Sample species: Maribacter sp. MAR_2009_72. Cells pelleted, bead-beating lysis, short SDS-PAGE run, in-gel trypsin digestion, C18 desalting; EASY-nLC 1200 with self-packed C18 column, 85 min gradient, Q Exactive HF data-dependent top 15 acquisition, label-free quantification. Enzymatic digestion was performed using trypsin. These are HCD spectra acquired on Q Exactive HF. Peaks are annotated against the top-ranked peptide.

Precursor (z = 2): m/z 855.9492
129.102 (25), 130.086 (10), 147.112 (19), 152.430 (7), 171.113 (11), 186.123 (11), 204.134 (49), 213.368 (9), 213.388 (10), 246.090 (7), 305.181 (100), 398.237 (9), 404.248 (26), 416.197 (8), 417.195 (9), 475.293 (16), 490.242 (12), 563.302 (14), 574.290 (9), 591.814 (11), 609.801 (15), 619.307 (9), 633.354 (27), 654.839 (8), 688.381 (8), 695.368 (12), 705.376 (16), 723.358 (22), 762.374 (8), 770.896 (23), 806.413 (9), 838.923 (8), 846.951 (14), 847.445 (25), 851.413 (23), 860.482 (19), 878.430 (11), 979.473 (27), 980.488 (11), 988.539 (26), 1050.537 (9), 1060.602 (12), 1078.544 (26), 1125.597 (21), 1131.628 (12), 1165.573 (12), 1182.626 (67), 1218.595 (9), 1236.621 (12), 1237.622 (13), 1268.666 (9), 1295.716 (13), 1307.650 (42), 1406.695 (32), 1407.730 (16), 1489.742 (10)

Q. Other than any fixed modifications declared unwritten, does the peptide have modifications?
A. No, none.

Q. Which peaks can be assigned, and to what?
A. 147.11 is y1, 204.13 is y2, 305.18 is y3, 404.25 is y4, 633.35 is y7, 860.48 is y9, 988.54 is y10, 1125.60 is y11, 563.30 is y11²⁺, 1182.63 is y12, 591.81 is y12²⁺, 705.38 is y14²⁺, 770.90 is y15²⁺, 806.41 is y16²⁺, 171.11 is b2, 416.20 is b4, 723.36 is b7, 851.41 is b8, 979.47 is b9, 490.24 is b9²⁺, 1078.54 is b10, 1165.57 is b11, 1236.62 is b12, 1307.65 is b13, 129.10 is y1-H2O, 130.09 is y1-NH3, 186.12 is y2-H2O, 574.29 is b11-H2O²⁺, 1218.60 is b12-H2O, 609.80 is b12-H2O²⁺, 1489.74 is b15-H2O, 695.37 is a7, 846.95 is precursor-H2O²⁺, 246.09 is internal-MN, 1237.62 is b12 13C

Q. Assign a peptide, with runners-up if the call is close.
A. VAMNLGHQQVSAAVTGK
Estimated confidence: 99%

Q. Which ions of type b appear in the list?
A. b2, b4, b7, b8, b9, b10, b11, b12 and b13.